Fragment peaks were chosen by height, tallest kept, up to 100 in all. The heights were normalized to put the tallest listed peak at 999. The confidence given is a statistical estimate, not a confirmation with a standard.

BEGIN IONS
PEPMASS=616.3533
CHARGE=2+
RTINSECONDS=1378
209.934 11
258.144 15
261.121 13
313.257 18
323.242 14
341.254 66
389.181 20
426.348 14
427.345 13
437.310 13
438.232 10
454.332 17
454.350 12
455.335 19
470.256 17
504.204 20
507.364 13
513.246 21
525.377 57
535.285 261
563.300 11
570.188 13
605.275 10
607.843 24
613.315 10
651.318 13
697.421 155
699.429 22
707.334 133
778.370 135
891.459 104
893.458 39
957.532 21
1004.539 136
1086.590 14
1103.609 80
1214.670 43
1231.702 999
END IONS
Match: KVILAGDPYQK
Posterior probability: 99%
Modified residues: none
Monoisotopic mass: 1230.6972 Da
Matched intensity: 90%
From protein: Ferrochelatase (hemH, B8GW40)
Protein positions: 198-208
Taxon: Caulobacter vibrioides
Residues whose order the peaks leave open: G6-D7, Q10-K11
Annotation:
258.14	y2-NH3
261.12	PY internal
313.26	a3
323.24	b3-H2O
341.25	b3
389.18	PYQ internal
437.31	b4-NH3
438.23	y3
454.33	b4
504.20	DPYQ internal
507.36	b5-H2O
525.38	b5
535.29	y4
607.84	precursor-NH3++
697.42	b7
707.33	y6
778.37	y7
891.46	y8
957.53	b9
1004.54	y9
1086.59	y10-NH3
1103.61	y10
1231.70	precursor

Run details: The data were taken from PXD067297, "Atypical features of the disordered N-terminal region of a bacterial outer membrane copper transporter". organism=Caulobacter vibrioides NA1000. Enzyme used for proteolysis: trypsin. The instrument in this experiment was timsTOF Pro.